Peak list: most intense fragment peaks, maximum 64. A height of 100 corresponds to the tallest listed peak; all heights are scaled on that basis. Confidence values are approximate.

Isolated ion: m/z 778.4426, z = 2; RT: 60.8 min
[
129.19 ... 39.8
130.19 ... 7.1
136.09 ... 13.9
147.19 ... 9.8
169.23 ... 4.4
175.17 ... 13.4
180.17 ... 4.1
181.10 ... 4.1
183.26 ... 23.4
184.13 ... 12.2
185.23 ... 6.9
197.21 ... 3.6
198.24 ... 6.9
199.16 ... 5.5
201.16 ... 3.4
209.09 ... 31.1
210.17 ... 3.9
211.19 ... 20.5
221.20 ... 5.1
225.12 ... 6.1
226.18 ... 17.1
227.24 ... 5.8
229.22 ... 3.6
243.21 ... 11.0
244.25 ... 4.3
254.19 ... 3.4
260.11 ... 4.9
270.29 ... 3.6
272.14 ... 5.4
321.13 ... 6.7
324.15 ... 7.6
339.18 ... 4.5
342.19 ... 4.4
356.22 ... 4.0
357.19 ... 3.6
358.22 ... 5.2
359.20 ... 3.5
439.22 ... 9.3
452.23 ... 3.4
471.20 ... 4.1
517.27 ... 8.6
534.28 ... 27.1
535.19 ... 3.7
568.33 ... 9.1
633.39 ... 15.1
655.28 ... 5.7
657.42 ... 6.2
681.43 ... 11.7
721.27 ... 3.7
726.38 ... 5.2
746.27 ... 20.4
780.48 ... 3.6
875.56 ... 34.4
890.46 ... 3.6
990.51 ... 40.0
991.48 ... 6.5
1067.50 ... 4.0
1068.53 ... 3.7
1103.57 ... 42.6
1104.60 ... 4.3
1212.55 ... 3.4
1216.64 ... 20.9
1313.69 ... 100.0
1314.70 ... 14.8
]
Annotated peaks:
175.17	y1
534.28	y4
633.39	y5
746.27	y6
875.56	y7
990.51	y8
1103.57	y9
1216.64	y10
1313.69	y11
657.42	y11++
243.21	b2
681.43	b6
321.13	y2-NH3
517.27	y4-NH3
225.12	b2-H2O
226.18	b2-NH3
136.09	Imm-Y
535.19	y4 iso1
991.48	y8 iso1
1104.60	y9 iso1
1314.70	y11 iso1
Assignment: NKPLLDEIVPVYR 99%
Mods: none; Calculated mass: 1554.8770 Da; Mass error: -4.1 ppm; Explained intensity: 57%; Protein: Golgi resident protein GCP60 (ACBD3, Q9H3P7); Location: 472-484; Species: Homo sapiens; Peptide ends: one end was not made by the enzyme

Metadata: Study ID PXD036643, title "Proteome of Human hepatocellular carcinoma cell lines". Origin (species): Homo sapiens. Proteomic profiling of nine commonly used hepatocellular carcinoma cell lines, with each cell line's digest fractionated by high-pH reversed-phase chromatography into six fractions and analysed by data-dependent LC-MS/MS. The aim is a proteome overview of the cell lines and a spectral library for DIA quantification. The runs here are the six fractions of one replicate of the HCCLM3 cell line. Sample conditions: run type: fraction series; strain: HCCLM3; material: cultured cells; health: hepatocellular carcinoma; medium: DMEM with 10% fetal bovine serum; extract: whole-cell lysate tryptic peptides, high-pH reversed-phase fractionated; fraction: 5. Protease: trypsin. Fragmentation: HCD; instrument: Q Exactive HF. Low-resolution MS/MS; allow 0.5 m/z on fragment masses.